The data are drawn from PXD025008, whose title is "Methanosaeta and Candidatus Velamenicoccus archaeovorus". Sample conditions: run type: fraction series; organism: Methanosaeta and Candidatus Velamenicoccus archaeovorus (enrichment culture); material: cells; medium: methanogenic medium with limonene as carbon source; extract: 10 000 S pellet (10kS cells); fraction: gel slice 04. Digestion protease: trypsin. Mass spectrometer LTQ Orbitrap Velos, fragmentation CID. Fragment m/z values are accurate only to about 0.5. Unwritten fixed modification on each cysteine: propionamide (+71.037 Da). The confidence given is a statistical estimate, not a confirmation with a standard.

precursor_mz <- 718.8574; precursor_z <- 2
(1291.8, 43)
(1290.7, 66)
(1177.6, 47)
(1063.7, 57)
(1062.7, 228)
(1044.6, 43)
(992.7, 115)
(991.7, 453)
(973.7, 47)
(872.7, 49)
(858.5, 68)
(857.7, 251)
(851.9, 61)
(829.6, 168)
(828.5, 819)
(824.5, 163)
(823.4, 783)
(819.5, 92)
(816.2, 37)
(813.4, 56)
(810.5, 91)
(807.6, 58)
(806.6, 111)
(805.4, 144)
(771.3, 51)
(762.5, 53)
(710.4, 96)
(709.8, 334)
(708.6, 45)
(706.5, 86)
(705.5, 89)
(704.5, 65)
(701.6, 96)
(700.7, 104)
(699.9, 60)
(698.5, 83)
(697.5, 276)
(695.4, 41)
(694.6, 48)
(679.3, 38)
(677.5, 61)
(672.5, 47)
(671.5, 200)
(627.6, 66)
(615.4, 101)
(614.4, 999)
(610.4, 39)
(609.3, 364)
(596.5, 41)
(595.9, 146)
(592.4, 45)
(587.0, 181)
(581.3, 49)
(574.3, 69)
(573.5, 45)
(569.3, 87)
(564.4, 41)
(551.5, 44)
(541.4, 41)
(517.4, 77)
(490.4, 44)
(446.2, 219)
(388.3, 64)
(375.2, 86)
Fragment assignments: 388.3 (y3+ +QLK), 517.4 (y4+ +E), 614.4 (y5+ +P), 828.5 (y7+ +LT), 991.7 (y8+ +Y), 1062.7 (y9+ +A), 595.9 (y10++ +Q), 375.2 (b3+ +DMQ), 446.2 (b4+ +A), 609.3 (b5+ +Y), 823.4 (b7+ +LT), 1177.6 (b10+ +PEQ), 1290.7 (b11+ +L), 697.5 (y6-H2O+), 810.5 (y7-H2O+), 1044.6 (y9-H2O+), 587.0 (y10-H2O++), 592.4 (b5-NH3+), 805.4 (b7-H2O+), 581.3 (a5+), 709.8 (prec-H2O++), 610.4 (b5+ isotope), 615.4 (y5+ isotope), 824.5 (b7+ isotope), 829.6 (y7+ isotope), 992.7 (y8+ isotope), 1063.7 (y9+ isotope), 1291.8 (b11+ isotope)
Peptide: DMQAYLTPEQLK
Confidence: 99%
Other candidates: none
Mods: none; Precursor mass error: -1.0 ppm; Intensity explained: 71%; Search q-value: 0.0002; Order taken from the database: D1-M2, L6-T7